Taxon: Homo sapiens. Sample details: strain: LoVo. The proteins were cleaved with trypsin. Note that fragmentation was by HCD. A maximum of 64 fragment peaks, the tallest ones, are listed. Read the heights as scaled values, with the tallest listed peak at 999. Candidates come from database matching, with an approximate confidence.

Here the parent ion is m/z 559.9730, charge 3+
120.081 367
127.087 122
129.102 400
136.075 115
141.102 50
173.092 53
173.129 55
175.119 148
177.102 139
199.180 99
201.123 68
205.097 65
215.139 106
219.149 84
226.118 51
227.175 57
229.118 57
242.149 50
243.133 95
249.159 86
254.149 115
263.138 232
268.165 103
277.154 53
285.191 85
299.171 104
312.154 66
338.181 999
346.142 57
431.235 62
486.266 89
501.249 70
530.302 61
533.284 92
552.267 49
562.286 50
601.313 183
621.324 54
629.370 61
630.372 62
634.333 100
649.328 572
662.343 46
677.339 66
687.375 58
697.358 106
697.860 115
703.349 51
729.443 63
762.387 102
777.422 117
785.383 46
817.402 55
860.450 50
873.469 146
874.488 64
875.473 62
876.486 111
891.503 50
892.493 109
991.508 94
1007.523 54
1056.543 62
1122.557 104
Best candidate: [+43.0058]-IKATVMDVKPVDYR
Estimated confidence: high, 99%
Mass error: +3.1 ppm
Explained intensity: 47%
Cleavages seen: 8 of 13
Source protein: Replication protein A 70 kDa DNA-binding subunit (RPA1, P27694)
Position in protein: 587-600
Protein's organism: Homo sapiens
Neutral mass: 1676.897 Da
Explained peaks:
120.081 367 ?
127.087 122 ?
129.102 400 a1
136.075 115 imm(Y)
141.102 50 ?
173.092 53 int AT
173.129 55 int TV-CO
175.119 148 y1
177.102 139 ?
199.180 99 ?
201.123 68 int TV
205.097 65 ?
215.139 106 ?
219.149 84 ?
226.118 51 ?
227.175 57 ?
229.118 57 ?
242.149 50 ?
243.133 95 ?
249.159 86 ?
254.149 115 ?
263.138 232 ?
268.165 103 b2-NH3
277.154 53 ?
285.191 85 b2
299.171 104 ?
312.154 66 int PVD
338.181 999 y2
346.142 57 int VMD
431.235 62 ?
486.266 89 ?
501.249 70 ?
530.302 61 ?
533.284 92 ?
552.267 49 ?
562.286 50 ?
601.313 183 ?
621.324 54 ?
629.370 61 ?
630.372 62 ?
634.333 100 ?
649.328 572 y5
662.343 46 b12-NH3 2+
677.339 66 ?
687.375 58 ?
697.358 106 y12 2+
697.860 115 y12 2+ isotope
703.349 51 ?
729.443 63 ?
762.387 102 ?
777.422 117 y6
785.383 46 b7-NH3
817.402 55 ?
860.450 50 ?
873.469 146 ?
874.488 64 ?
875.473 62 ?
876.486 111 y7
891.503 50 ?
892.493 109 ?
991.508 94 y8
1007.523 54 ?
1056.543 62 ?
1122.557 104 y9